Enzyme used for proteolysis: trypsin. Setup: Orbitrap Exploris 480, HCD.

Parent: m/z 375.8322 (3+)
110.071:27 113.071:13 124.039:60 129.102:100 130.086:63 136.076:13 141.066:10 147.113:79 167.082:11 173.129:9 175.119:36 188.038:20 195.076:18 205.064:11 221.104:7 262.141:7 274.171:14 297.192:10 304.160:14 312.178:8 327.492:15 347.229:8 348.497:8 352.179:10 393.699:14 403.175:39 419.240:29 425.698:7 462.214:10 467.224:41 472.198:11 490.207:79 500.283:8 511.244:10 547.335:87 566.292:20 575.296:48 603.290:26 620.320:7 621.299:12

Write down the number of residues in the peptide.
Length: 8 residues.

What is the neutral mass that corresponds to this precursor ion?
The expression (m/z − 1.00728) × 3 evaluates to 1124.475 Da.

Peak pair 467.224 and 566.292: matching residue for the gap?
Observed difference: 99.068. Matching residue: valine (V). Residue mass: 99.068.

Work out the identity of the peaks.
- 175.119: y1+
- 304.160: y2+
- 467.224: y3+
- 566.292: y4+
- 352.179: y5++
- 425.698: y6++
- 393.699: y6-CH4SO++
- 490.207: y7-H2O++
- 110.071: imm. H
- 136.076: imm. Y

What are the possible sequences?
QM[+15.9949]M[+15.9949]HVYER
Assignment confidence: 99%
Competing matches: -

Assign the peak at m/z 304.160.
m/z 304.160 is due to y2+, that is, the last 2 residues (ER), charge 1+.

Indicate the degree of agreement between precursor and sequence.
The error is +0.4 ppm, given a calculated m/z of 375.8320.

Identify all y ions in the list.
y1, y2, y3, y4, y5 and y6.